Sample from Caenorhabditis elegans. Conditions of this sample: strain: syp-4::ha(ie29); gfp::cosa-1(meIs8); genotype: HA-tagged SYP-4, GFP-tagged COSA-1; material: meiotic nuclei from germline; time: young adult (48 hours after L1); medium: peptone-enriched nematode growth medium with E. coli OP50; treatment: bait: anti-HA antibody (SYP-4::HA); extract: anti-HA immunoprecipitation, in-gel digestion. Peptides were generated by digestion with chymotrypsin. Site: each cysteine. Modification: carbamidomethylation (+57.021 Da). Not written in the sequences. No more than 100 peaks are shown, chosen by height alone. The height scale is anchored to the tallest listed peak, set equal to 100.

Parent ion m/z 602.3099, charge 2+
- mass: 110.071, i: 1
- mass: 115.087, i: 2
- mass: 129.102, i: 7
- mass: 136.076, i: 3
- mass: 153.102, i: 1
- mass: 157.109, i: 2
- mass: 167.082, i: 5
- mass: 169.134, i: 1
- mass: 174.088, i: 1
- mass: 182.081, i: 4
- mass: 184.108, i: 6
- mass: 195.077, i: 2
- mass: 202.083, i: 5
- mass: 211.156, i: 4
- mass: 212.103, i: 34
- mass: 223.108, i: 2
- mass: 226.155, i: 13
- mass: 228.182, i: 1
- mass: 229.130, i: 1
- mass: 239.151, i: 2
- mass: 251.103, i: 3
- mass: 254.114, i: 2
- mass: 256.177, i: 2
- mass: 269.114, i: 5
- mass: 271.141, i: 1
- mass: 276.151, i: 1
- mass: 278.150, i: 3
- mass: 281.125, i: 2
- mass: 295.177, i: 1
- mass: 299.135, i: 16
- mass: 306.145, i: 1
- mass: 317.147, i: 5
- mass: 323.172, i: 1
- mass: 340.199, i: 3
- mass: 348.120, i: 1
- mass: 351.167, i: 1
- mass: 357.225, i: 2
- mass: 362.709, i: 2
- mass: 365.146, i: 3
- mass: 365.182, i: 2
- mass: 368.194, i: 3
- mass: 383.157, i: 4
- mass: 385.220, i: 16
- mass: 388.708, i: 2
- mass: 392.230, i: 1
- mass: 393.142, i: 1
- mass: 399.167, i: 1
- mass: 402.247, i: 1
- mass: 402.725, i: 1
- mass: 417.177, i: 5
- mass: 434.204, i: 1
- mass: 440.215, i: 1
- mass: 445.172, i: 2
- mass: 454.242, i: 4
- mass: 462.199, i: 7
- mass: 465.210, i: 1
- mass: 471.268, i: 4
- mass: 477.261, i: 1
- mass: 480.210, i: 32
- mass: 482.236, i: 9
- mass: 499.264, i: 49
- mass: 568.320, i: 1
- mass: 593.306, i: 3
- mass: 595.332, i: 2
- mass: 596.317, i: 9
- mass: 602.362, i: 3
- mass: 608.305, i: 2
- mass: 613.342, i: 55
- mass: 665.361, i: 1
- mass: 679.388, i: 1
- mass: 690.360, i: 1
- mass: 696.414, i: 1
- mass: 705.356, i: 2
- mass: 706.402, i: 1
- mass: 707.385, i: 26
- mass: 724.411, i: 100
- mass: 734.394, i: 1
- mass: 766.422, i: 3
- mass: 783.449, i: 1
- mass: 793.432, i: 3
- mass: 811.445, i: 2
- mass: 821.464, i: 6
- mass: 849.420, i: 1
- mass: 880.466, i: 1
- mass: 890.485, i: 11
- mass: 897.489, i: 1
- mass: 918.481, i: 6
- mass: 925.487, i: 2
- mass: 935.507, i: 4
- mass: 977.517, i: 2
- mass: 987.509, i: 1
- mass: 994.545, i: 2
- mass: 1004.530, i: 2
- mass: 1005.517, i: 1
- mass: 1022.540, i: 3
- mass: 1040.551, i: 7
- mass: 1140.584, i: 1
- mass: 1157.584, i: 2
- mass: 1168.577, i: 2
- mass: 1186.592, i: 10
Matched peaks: 182.081 is y1; 269.114 is y2; 383.157 is y3; 480.210 is y4; 608.305 is y5; 705.356 is y6; 256.177 is b2; 385.220 is b3; 499.264 is b4; 596.317 is b5; 724.411 is b6; 362.709 is b6++; 821.464 is b7; 935.507 is b8; 1022.540 is b9; 251.103 is y2-H2O; 365.146 is y3-H2O; 462.199 is y4-H2O; 239.151 is b2-NH3; 368.194 is b3-NH3; 482.236 is b4-NH3; 706.402 is b6-H2O; 707.385 is b6-NH3; 402.725 is b7-NH3++; 918.481 is b8-NH3; 1004.530 is b9-H2O; 1005.517 is b9-NH3; 228.182 is a2; 357.225 is a3; 471.268 is a4; 568.320 is a5; 696.414 is a6; 994.545 is a9; 593.306 is p-H2O++; 174.088 is internal-NS-CO; 184.108 is internal-NP-CO; 202.083 is internal-NS; 212.103 is internal-NP; 226.155 is internal-PK; 281.125 is internal-PNS-H2O; 299.135 is internal-PNS; 340.199 is internal-NPK; 440.215 is internal-VENP; 136.076 is imm. Y
Proposed peptide: RVENPKPNSY
Est. probability: 99%
Modified residues: none | Molecular formula: C52H82N16O17 | Calculated mass: 1202.6044 Da | Share of listed intensity explained: 69% | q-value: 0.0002 | Protein: OCIA domain-containing protein (CELE_F48C1.6, O01572) | Position in protein: 159-168 | Species: Caenorhabditis elegans | Measured neutral mass: 1202.605 Da | Specificity: one end was not made by the enzyme